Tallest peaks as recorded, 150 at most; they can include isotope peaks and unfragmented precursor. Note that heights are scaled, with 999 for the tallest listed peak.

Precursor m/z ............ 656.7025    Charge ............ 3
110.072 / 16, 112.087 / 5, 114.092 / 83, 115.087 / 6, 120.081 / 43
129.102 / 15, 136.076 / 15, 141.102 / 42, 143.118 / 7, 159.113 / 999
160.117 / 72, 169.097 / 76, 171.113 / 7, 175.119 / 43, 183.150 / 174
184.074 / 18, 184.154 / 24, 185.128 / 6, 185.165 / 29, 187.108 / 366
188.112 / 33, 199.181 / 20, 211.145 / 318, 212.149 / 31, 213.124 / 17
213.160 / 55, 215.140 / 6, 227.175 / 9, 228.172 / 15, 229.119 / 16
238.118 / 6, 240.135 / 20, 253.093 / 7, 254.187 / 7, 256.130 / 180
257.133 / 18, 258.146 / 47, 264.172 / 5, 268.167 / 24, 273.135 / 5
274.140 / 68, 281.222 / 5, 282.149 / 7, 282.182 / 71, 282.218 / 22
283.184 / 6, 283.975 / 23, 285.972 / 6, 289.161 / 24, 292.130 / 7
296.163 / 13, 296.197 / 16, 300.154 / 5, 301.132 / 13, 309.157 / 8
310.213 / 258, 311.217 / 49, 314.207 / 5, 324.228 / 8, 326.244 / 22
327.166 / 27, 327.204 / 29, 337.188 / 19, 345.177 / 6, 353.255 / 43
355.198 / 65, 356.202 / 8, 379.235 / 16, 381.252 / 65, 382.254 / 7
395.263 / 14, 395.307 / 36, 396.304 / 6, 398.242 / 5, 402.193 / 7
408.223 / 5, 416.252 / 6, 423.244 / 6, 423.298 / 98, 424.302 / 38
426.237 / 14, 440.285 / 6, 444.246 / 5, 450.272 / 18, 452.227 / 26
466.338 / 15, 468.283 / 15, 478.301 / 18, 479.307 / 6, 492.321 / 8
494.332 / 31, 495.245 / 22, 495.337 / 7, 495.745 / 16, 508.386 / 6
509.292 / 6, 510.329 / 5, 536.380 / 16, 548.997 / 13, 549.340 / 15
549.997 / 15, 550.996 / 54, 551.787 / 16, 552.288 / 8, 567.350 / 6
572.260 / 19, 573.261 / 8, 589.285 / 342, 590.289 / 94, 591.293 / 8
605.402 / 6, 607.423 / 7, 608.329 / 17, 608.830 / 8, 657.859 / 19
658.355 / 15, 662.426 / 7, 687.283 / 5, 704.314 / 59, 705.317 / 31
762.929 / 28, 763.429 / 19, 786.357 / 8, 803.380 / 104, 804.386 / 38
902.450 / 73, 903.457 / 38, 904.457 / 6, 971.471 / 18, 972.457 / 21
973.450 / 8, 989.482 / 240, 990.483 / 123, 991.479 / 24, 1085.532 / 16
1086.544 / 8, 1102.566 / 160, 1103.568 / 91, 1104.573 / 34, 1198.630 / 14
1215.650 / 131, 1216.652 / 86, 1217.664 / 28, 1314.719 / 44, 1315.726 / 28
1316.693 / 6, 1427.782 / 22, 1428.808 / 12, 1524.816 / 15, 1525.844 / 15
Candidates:
#1 SVSVAPLVLLSVVDHYNR [high, 99%]
Calculated monoisotopic mass: 1967.0840 Da | Bonds covered: 14 of 17 | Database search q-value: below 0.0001 | Neutral mass: 1967.086 Da | Order not fixed by the main ion series: S1-V2, V4-A5, P6-L7
Assigned peaks:
159.113: a2
187.108: b2
589.285: y4
211.145: PL internal
310.213: PLV internal
989.482: y8
256.130: b3-H2O
183.150: PL-CO internal
1102.566: y9
1215.650: y10
990.483: y8 M+1
803.380: y6
423.298: PLVL internal
590.289: y4 M+1
1103.568: y9 M+1
1216.652: y10 M+1
169.097: b2-H2O
902.450: y7
160.117: a2 M+1
282.182: APL internal
274.140: b3
355.198: b4-H2O
381.252: VAPL internal
704.314: y5
213.160: LV internal
311.217: PLV internal M+1
258.146: SVA internal
1314.719: y11
175.119: y1
424.302: PLVL internal M+1
903.457: y7 M+1
804.386: y6 M+1
1104.573: y9 M+2
188.112: b2 M+1
212.149: PL internal M+1
705.317: y5 M+1
185.165: LV-CO internal
1315.726: y11 M+1
1217.664: y10 M+2
762.929: y13(2+)
452.227: y3
184.154: PL-CO internal M+1
289.161: y2
991.479: y8 M+2
268.167: VAP internal
495.245: y8(2+)
326.244: LVL internal
972.457: y8-NH3
240.135: SVA-H2O internal
199.181: LL-CO internal
763.429: y13(2+) M+1
572.260: y4-NH3
257.133: b3-H2O M+1
971.471: y8-H2O
608.329: y10(2+)
110.072: imm. H
495.745: y8(2+) M+1
296.197: LLS-H2O internal
1085.532: y9-NH3
536.380: PLVLL internal
551.787: y9(2+)
136.076: imm. Y
426.237: b5-H2O
1198.630: y10-NH3
301.132: HY internal
227.175: LL internal
786.357: y6-NH3
552.288: y9(2+) M+1
591.293: y4 M+2
356.202: b4-H2O M+1
573.261: y4-NH3 M+1
1086.544: y9-NH3 M+1
608.830: y10(2+) M+1
382.254: VAPL internal M+1
171.113: VA internal
253.093: DH internal
402.193: y6(2+)
143.118: VA-CO internal
283.184: APL internal M+1
416.252: a5
904.457: y7 M+2
314.207: LLS internal
273.135: HY-CO internal
444.246: b5
687.283: y5-NH3
112.087: imm. R-NH3

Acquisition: The sample derives from Neurospora crassa. Conditions of this sample: strain: FGSC 2489; genotype: wild type; medium: Vogel's salts, pre-grown on 2% sucrose; treatment: cellobiose; dose: 0.5%; time: 2 minute. The protease used was trypsin. Mass spectrometer: Q Exactive.